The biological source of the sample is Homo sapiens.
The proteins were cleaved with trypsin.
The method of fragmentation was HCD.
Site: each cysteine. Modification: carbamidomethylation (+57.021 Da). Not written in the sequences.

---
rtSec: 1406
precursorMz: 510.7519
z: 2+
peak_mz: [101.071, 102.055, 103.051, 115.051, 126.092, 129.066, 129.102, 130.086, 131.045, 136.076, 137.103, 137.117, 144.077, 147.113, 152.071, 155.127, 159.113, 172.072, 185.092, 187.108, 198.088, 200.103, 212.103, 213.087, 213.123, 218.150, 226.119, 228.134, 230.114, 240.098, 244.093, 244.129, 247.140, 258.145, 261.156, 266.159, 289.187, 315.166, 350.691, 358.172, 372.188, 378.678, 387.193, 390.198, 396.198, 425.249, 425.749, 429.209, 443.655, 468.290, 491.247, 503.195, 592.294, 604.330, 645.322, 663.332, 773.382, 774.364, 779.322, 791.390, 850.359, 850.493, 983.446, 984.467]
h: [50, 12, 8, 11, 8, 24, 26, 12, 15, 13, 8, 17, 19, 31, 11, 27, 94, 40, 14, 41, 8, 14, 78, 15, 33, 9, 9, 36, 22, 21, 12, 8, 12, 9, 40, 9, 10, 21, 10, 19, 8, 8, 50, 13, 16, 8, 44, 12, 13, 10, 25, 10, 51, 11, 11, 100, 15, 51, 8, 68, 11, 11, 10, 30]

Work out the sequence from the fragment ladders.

Charge 2+ and m/z 510.7519 put the neutral mass of the precursor at 1019.489 Da.

Reading from the C-terminal end, the y series starts at water plus a proton (19.018):
y1 147.113: +128.095 = K
y2 261.156: +114.043 = N
y3 390.198: +129.042 = E
y4 491.247: +101.049 = T
y5 592.294: +101.047 = T
y6 663.332: +71.038 = A
y7 791.390: +128.058 = Q
Final y -> MH+: 229.11 = a gap consistent with Q + T

b series, N-terminal residue first, counted from a proton (1.007):
b1 131.045: +130.038 = S with the terminal +43.01
b2 230.114: +99.069 = V
b3 358.172: +128.058 = Q
b4 429.209: +71.037 = A

Match: (carb)-SVQATTENK, calculated mass 1019.488 Da.

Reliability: 99%
Identified fragments:
101.071	immonium Q
102.055	immonium E
103.051	a1
129.102	y1-H2O
130.086	y1-NH3
131.045	b1
147.113	y1
200.103	internal-QA
212.103	b2-H2O
228.134	internal-VQ
230.114	b2
244.093	internal-EN
244.129	y2-NH3
261.156	y2
358.172	b3
372.188	y3-H2O
387.193	y7-H2O++
390.198	y3
396.198	y7++
429.209	b4
491.247	y4
592.294	y5
645.322	y6-H2O
663.332	y6
773.382	y7-H2O
774.364	y7-NH3
791.390	y7